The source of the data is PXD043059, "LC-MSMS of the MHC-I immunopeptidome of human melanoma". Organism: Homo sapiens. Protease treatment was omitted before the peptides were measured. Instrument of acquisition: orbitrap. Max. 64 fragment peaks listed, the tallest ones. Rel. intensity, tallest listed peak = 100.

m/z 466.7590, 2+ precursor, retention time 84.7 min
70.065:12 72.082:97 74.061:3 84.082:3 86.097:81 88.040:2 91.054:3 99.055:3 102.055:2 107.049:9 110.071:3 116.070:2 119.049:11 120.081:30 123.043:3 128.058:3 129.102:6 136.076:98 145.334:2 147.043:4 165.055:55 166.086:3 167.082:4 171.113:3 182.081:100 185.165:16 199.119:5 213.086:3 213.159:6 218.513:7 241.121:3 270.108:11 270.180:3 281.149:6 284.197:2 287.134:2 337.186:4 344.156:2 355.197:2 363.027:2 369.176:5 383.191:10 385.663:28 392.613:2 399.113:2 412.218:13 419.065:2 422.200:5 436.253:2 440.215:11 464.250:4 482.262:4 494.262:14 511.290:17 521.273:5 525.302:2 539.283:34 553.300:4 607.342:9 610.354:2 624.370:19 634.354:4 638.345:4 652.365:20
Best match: DPGVLGIVY
Reliability: moderate, 80%
Could also be: n/a
Precursor neutral mass: 931.503 Da
Annotated peaks:
* 182.081 = y(1)
* 136.076 = immonium Y
* 72.082 = immonium V
* 86.097 = immonium L/I
* 539.283 = b(6)
* 652.365 = b(7)
* 624.370 = a(7)
* 511.290 = a(6)
* 185.165 = internal VL-CO
* 70.065 = immonium P
* 270.108 = b(3)
* 213.159 = internal VL
* 281.149 = y(2)
* 521.273 = b(6)-H2O
* 369.176 = b(4)
* 464.250 = b(5)-H2O
* 482.262 = b(5)
* 634.354 = b(7)-H2O
* 171.113 = internal LG
* 270.180 = internal GVL
* 213.086 = b(2)
* 88.040 = a(1)
* 284.197 = internal LGI